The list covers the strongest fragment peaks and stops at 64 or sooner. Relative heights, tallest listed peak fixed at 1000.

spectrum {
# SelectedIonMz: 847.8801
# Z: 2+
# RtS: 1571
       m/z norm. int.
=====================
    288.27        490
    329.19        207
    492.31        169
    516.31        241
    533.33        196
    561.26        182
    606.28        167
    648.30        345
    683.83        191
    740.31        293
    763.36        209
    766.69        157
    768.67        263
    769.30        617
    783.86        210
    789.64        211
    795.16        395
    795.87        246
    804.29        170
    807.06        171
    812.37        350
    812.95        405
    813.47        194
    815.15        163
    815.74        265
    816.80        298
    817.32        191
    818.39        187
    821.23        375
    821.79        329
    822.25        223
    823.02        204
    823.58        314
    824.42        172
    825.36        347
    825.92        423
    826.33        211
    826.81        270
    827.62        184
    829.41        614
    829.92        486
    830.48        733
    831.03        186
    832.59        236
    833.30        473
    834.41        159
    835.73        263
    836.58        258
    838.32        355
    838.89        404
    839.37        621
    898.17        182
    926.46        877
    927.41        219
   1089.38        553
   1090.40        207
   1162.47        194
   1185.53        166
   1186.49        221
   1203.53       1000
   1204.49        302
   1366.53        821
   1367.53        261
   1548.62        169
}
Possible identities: {"[Carbamidomethyl]-TGLYNYYDDEKEK": 0.85}
Mods: carbamidomethylation on the N-terminus | Chemical formula: C75H107N17O28 | Calculated mass: 1693.7471 Da | Share of listed intensity explained: 40% | Bonds covered: 9 of 12 | Taxon: Homo sapiens | Precursor neutral mass: 1693.746 Da | Order taken from the database: T1-G2, E10-E12
Fragment ions:
ion	m/z
b3	329.19
b4	492.31
y4-NH3	516.31
y4	533.33
b5	606.28
y5	648.30
y10(2+)	683.83
y11(2+)	740.31
y6	763.36
b6	769.30
prec-H2O(2+)	838.89
y7	926.46
y7 M+1	927.41
y8	1089.38
y8 M+1	1090.40
b9	1162.47
y9-H2O	1185.53
y9-NH3	1186.49
y9	1203.53
y9 M+1	1204.49
y10	1366.53
y10 M+1	1367.53
b12	1548.62

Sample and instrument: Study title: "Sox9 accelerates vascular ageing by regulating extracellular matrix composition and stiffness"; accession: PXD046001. The origin of the sample is Homo sapiens. Recorded for this sample: strain: primary aortic vascular smooth muscle cells; material: decellularized extracellular matrix; genotype: control; cell state: replicatively senescent (late passage). Protease for the digest: trypsin. Mass spectrometer: Orbitrap Fusion Lumos. Fragment m/z values are accurate only to about 0.5.